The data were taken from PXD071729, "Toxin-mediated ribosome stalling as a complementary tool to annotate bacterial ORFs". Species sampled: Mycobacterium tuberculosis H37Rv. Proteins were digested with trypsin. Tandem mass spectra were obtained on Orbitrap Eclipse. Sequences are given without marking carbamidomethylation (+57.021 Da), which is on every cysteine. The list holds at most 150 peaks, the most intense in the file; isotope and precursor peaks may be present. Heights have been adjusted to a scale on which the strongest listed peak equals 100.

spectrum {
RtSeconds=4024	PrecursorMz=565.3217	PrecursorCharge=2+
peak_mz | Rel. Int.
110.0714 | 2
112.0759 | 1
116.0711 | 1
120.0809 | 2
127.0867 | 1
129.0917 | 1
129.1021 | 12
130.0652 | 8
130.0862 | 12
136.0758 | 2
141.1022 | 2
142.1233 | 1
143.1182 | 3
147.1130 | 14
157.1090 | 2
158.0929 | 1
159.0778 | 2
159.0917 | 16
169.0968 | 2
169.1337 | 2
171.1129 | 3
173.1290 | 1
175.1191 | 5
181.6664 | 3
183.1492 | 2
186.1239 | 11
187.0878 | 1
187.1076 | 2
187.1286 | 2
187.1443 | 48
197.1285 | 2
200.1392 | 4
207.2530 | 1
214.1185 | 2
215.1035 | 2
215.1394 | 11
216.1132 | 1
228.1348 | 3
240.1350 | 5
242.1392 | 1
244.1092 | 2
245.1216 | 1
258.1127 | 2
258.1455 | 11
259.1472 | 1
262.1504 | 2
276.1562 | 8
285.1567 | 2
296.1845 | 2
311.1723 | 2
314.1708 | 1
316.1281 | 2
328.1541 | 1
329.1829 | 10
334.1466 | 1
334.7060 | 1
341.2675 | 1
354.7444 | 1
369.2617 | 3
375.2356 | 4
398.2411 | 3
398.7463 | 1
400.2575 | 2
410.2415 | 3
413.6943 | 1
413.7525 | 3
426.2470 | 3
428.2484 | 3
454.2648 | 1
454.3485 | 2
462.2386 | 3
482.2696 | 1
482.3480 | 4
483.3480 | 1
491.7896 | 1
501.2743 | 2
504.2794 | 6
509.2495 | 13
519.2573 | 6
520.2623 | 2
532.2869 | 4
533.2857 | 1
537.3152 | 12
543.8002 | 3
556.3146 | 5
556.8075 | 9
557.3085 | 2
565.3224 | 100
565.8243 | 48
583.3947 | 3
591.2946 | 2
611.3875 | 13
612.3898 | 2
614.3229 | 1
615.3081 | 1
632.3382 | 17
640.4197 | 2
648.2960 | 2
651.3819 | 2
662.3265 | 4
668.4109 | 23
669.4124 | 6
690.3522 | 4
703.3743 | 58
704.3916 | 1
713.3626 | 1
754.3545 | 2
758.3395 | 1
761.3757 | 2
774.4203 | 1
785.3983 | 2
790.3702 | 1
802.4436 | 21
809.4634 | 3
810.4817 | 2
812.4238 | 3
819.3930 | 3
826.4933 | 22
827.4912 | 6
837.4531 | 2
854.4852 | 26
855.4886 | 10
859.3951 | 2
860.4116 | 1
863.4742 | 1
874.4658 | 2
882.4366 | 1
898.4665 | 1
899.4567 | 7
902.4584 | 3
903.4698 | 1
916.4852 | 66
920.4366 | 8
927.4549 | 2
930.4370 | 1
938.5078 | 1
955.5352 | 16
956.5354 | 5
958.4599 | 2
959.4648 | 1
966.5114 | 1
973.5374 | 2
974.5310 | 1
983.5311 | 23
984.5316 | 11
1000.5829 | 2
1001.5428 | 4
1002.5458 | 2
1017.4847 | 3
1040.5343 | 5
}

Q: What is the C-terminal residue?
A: Lysine (K).

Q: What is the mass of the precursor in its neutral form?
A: It is 1128.629 Da, since (m/z − 1.00728) × 2 gives that value.

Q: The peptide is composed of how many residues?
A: The peptide has 9 residues.

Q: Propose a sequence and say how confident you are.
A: {"RVLLEGWEK": "99%"}

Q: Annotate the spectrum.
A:
y1 +K: 147.1130
y2 +E: 276.1562
y3 +W: 462.2386
y4 +G: 519.2573
y5 +E: 648.2960
y6 +L: 761.3757
y7 +L: 874.4658
y8 +V: 973.5374
b3 +RVL: 369.2617
b4 +L: 482.3480
b5 +E: 611.3875
b6 +G: 668.4109
b6(2+): 334.7060
b7 +W: 854.4852
b8 +E: 983.5311
y1-18: 129.1021
y1-17: 130.0862
y2-18: 258.1455
y8-18: 955.5352
b6-17: 651.3819
b8-17: 966.5114
a3: 341.2675
a4: 454.3485
a5: 583.3947
a6: 640.4197
a7: 826.4933
parent-18(2+): 556.3146
parent-17(2+): 556.8075
parent(2+): 565.3224
imm. W: 159.0917
y2-18 iso1: 259.1472
b4 iso1: 483.3480
y4 iso1: 520.2623
parent-17(2+) iso1: 557.3085
parent(2+) iso1: 565.8243
b5 iso1: 612.3898
b6 iso1: 669.4124
a7 iso1: 827.4912
b7 iso1: 855.4886
y8-18 iso1: 956.5354
b8 iso1: 984.5316
Probable co-eluting peptide: TLNVAQELSR (2+), giving y1 175.1191, b2 215.1394, y2 262.1504, b3 329.1829, y3 375.2356, b4 428.2484, y4 504.2794, y5 632.3382, y6 703.3743, y7 802.4436, y8 916.4852